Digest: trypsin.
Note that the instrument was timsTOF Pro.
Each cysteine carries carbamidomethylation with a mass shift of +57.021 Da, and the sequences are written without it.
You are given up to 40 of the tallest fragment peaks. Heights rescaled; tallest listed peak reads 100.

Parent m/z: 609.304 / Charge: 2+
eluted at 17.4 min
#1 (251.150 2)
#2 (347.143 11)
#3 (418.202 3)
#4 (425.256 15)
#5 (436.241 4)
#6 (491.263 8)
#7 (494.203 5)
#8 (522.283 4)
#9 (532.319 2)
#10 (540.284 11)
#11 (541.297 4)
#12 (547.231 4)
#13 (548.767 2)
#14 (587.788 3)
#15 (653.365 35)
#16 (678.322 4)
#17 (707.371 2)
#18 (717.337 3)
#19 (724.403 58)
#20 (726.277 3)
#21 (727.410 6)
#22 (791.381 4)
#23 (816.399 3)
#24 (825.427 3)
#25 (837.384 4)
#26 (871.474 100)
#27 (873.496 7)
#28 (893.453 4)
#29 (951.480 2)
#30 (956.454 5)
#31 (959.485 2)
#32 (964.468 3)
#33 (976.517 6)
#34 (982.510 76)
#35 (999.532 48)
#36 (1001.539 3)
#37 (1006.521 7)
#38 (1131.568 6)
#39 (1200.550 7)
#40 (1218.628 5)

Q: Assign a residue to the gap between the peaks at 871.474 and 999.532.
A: The gap comes to 128.058. The residue that fits is glutamine (Q), residue mass 128.059.

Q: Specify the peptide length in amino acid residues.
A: Number of residues: 10.

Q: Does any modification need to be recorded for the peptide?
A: No, there is none to report.

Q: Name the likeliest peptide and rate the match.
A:
1. SMQFALDHLR (near certain)

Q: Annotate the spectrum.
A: y7 = 871.47; y8-17 = 982.51; y6 = 724.40; y8 = 999.53; y5 = 653.37; y3 = 425.26; y4 = 540.28; b3 = 347.14; y8-18^2 = 491.26; b4 = 494.20; y4-18 = 522.28; b5-18 = 547.23; b6 = 678.32; y7^2 = 436.24; internal-HL = 251.15; y6-17 = 707.37

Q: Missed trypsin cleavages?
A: No missed sites.

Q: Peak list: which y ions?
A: y3, y4, y5, y6, y7 and y8.